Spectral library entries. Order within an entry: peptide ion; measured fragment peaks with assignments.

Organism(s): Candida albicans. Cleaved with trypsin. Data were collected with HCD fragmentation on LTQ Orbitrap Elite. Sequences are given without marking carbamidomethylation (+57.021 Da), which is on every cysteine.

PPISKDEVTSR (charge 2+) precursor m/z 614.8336
<pre>
102.056 16.2 <immonium E>;
110.072 36.0;
120.082 25.7;
126.056 9.9;
129.103 100.0;
130.087 30.2;
136.077 12.4;
141.103 9.8;
147.114 50.0;
175.120 34.3 <y1>;
183.114 12.9;
183.150 29.2;
201.125 96.8;
208.109 11.4;
211.145 11.0;
216.135 14.7;
217.136 11.6;
226.156 18.6;
229.119 34.5;
234.146 31.5;
240.136 10.2;
244.167 93.1;
478.270 24.8;
492.258 10.8;
500.277 10.3;
566.308 41.5 <y10++>;
591.312 11.8 <y5>;
604.819 21.8;
617.327 12.9;
618.269 15.6;
706.341 18.5 <y6>;
730.365 13.9;
731.358 25.9;
872.480 13.6;
873.374 18.8;
894.446 10.7;
921.469 40.2 <y8>;
1001.525 11.5;
1034.552 15.0 <y9>;
1131.608 19.8 <y10>
</pre>
Posterior probability: 99%